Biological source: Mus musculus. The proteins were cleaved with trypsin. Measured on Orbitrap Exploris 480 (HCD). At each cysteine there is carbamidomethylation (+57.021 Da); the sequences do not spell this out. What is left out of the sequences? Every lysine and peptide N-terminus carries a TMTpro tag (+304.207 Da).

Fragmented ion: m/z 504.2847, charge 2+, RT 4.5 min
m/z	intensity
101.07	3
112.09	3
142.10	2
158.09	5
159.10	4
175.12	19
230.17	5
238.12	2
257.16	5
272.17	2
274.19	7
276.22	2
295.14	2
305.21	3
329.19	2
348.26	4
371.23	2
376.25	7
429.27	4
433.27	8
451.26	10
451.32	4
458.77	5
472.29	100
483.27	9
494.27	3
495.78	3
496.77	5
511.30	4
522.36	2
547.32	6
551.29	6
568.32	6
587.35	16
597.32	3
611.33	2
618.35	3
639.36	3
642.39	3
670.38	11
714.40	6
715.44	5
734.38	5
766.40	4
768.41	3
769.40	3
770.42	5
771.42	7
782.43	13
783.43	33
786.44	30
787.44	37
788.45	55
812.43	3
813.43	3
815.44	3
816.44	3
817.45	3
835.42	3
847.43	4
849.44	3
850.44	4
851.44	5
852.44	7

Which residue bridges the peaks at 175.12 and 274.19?
Peak-to-peak difference 99.07; matches valine (V), residue mass 99.07.

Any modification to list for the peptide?
Yes. Reportable: oxidation on M5.

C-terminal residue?
That is arginine (R).

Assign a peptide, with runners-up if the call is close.
- AGPGM(ox)VR, probability 98%

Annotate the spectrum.
Imm-R-17 (112.09), y1-17 (158.09), y1 (175.12), y2-17 (257.16), y2 (274.19), tag ion (305.21), a1 (348.26), b1 (376.25), b2 (433.27), precursor-64^2 (472.29), precursor-17^2 (495.78), y5-64 (511.30), y6-64 (568.32), b4 (587.35), b5-64 (670.38), b5 (734.38), b6-18 (815.44), b6-18+i (816.44)